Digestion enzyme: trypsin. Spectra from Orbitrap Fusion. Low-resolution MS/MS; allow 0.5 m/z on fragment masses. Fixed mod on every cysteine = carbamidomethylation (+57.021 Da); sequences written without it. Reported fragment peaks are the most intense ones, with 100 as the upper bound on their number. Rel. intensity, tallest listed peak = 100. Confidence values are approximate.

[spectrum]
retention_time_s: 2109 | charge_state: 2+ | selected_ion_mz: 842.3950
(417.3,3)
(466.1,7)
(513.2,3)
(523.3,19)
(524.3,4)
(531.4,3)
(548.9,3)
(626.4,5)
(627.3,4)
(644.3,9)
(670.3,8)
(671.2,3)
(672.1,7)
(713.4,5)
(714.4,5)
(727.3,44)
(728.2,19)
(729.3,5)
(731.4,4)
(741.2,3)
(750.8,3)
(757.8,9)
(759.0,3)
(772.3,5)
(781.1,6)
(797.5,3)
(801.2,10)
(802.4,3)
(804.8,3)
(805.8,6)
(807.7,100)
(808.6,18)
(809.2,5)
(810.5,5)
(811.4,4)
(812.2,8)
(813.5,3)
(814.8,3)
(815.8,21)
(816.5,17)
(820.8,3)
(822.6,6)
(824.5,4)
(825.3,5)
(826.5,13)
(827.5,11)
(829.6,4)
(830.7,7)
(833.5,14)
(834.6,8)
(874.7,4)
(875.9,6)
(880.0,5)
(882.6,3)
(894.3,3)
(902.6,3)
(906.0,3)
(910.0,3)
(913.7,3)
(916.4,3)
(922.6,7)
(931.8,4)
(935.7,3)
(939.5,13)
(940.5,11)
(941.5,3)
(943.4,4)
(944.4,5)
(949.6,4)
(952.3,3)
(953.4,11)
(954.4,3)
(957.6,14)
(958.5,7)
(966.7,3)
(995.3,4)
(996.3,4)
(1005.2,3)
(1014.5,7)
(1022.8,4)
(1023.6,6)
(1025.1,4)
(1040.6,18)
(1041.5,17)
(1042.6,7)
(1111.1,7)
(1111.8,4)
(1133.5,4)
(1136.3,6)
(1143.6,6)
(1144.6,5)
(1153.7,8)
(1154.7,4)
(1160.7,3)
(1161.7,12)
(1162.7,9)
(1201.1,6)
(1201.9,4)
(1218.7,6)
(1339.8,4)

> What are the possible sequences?
1. NTEDAISILGFGCMR 99%

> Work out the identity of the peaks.
513.2 b5-18, 523.3 y4, 524.3 y4 iso1, 626.4 b6-18, 644.3 b6, 670.3 y5, 671.2 y5 iso1, 713.4 b7-18, 714.4 b7-17, 727.3 y6, 728.2 y6 iso1, 731.4 b7, 826.5 b8-18, 833.5 precursor-18(2+), 939.5 b9-18, 953.4 y8, 954.4 y8 iso1, 957.6 b9, 958.5 b9 iso1, 1023.6 y9-17, 1040.6 y9, 1143.6 b11-18, 1153.7 y10, 1154.7 y10 iso1, 1161.7 b11, 1162.7 b11 iso1, 1218.7 b12, 1339.8 y12